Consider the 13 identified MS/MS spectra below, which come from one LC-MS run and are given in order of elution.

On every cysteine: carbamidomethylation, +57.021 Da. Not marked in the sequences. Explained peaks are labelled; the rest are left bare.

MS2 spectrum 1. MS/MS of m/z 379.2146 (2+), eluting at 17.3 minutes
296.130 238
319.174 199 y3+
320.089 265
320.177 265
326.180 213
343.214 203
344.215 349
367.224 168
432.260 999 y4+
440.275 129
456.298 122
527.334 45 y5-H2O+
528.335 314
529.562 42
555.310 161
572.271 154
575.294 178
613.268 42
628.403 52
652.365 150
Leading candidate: DPLISGR
Probability: 90%
Chemical formula: C32H56N10O11

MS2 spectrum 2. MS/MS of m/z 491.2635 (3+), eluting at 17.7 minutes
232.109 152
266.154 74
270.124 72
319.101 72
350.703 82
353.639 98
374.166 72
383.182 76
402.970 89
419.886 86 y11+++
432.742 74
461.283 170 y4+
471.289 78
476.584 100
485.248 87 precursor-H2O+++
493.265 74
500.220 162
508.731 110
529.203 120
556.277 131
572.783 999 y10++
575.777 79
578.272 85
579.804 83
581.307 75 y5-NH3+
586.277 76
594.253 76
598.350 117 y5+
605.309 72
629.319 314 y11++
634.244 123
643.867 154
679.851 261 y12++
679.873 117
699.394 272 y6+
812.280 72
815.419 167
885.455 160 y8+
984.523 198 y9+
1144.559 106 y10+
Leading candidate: ITICVADTHSARK
Probability: 99%
Chemical formula: C61H106N20O20S

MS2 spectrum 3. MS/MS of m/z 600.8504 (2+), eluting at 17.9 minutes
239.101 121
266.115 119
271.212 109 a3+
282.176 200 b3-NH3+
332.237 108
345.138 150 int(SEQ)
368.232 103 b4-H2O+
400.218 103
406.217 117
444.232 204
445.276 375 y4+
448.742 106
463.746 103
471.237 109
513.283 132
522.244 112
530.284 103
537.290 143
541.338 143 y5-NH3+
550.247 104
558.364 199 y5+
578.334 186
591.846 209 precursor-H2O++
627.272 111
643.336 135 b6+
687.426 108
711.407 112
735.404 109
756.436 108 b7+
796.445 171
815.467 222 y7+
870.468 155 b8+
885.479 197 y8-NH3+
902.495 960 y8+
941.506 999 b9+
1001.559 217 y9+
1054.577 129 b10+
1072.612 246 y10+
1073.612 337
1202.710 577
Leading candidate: KAVSEQINALK
Probability: 99%
Chemical formula: C52H93N15O17

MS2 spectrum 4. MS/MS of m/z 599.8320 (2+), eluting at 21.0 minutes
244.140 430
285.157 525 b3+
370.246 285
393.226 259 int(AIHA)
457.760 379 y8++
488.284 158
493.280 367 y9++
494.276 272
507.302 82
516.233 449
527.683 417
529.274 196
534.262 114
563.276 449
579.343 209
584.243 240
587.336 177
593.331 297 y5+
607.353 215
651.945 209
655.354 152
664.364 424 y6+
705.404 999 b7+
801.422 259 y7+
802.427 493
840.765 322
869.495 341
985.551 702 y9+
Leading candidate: NVAIHAVYPSK
Probability: 99%
Chemical formula: C55H87N15O15

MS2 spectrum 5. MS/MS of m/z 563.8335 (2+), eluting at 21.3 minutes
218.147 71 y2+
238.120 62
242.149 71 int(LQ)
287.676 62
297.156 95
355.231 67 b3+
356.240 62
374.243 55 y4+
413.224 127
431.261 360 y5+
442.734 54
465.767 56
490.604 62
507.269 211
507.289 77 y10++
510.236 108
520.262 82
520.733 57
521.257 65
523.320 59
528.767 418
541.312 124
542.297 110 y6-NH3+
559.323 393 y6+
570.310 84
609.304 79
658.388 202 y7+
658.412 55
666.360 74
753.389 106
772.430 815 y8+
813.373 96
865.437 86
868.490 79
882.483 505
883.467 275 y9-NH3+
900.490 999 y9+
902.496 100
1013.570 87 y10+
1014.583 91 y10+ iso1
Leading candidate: LLQNVQGVGAK
Probability: 99%
Chemical formula: C49H87N15O15

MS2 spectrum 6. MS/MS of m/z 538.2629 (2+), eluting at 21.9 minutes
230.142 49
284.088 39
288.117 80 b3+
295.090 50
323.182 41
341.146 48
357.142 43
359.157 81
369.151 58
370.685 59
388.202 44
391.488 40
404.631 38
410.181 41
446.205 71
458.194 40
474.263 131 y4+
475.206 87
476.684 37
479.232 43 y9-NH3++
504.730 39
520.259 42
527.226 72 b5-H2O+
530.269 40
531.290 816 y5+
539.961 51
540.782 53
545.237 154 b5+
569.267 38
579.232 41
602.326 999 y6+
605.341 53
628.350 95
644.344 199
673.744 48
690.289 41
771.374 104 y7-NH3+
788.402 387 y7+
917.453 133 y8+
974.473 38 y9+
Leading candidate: TGEWAGGIER
Probability: 99%
Chemical formula: C46H70N14O16

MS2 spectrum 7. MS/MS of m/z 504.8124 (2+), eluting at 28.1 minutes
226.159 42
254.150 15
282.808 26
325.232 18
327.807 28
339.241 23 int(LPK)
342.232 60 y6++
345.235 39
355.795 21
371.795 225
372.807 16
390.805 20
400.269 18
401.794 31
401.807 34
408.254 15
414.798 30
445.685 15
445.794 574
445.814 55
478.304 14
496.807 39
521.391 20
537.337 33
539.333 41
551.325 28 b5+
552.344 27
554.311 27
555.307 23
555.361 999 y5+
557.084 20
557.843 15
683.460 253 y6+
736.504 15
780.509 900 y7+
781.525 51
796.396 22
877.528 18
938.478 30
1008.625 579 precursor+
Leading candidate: DLPKPLIGR
Probability: 90%
Chemical formula: C46H81N13O12

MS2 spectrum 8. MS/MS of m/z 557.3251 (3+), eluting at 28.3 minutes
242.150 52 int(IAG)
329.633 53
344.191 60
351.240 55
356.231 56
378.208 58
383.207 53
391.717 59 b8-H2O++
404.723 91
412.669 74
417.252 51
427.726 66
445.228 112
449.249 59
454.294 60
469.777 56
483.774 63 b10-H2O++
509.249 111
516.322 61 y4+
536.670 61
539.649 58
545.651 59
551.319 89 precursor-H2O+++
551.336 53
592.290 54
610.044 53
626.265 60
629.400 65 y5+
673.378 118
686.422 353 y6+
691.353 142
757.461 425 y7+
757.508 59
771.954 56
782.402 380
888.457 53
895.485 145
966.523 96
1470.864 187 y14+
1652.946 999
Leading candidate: QATKDAGKIAGLEVLR
Probability: 90%
Chemical formula: C72H128N22O23

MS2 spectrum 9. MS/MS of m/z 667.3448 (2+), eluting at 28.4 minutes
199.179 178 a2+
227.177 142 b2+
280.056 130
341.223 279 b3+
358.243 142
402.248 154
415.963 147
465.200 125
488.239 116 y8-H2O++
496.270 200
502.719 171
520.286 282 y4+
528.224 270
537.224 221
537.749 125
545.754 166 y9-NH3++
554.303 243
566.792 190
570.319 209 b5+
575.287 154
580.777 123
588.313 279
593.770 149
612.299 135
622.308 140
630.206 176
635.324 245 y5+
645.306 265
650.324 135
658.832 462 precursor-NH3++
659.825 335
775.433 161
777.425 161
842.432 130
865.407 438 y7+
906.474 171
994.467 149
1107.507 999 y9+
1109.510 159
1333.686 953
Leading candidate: LLNQTEDTMLR
Probability: 99%
Chemical formula: C55H96N16O20S

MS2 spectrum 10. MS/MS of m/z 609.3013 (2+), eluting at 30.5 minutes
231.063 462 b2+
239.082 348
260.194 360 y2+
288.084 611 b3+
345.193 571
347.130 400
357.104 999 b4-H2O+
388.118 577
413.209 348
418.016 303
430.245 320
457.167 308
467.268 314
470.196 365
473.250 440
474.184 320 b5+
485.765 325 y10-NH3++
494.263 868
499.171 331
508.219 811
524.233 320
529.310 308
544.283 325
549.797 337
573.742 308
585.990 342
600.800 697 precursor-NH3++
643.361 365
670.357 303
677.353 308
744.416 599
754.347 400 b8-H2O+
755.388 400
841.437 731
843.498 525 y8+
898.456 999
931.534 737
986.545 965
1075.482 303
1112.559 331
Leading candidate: DDGSVNAIADLK
Probability: 90%
Chemical formula: C50H84N14O21

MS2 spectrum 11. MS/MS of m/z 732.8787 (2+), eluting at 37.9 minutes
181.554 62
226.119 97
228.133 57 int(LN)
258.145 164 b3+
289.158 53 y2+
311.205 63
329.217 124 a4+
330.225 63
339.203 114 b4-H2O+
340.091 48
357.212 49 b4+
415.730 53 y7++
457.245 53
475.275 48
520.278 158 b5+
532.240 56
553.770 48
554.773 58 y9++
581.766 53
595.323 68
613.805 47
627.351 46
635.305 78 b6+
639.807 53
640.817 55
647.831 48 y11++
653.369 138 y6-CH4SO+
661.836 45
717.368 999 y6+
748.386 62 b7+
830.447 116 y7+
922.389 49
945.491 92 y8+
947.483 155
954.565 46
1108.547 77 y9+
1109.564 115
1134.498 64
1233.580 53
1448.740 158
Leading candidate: LGSVYDIPM(+15.99)ALNR
Probability: 99%
Chemical formula: C64H105N17O20S

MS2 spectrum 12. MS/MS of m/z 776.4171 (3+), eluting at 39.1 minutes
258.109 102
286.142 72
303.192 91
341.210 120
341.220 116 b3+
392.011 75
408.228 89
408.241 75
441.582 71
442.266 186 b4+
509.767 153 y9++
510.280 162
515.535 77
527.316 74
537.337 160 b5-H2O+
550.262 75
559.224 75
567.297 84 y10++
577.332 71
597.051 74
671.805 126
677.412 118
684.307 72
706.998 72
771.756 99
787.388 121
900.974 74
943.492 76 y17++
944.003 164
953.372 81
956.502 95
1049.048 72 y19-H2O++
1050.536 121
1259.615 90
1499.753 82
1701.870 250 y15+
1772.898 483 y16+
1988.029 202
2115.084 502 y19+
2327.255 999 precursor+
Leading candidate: VIQTIAPEKDVDGFHFINVGK
Probability: 90%
Chemical formula: C107H167N27O31

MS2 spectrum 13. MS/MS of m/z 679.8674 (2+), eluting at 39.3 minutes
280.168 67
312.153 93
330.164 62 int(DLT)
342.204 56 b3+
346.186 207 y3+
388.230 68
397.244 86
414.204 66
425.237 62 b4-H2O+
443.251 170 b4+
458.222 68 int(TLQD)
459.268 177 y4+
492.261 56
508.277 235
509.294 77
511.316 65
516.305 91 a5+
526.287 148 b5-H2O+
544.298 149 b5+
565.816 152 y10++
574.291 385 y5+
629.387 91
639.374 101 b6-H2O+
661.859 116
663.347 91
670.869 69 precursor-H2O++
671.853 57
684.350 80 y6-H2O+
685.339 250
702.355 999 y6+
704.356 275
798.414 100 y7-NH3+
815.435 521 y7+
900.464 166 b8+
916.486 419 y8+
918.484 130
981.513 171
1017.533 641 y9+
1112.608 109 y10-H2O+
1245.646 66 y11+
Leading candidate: LDLTTLQDLNGR
Probability: 99%
Chemical formula: C57H99N17O21

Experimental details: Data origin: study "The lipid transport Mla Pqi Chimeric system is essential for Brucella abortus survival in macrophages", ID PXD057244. The sample analysed here came from Brucella abortus. Experimental condition: material: cell lysate; extract: Strep-tag affinity pull-down of MpcA (MagStrep XT beads). Proteins were subjected to digestion with trypsin. The data come from timsTOF Pro.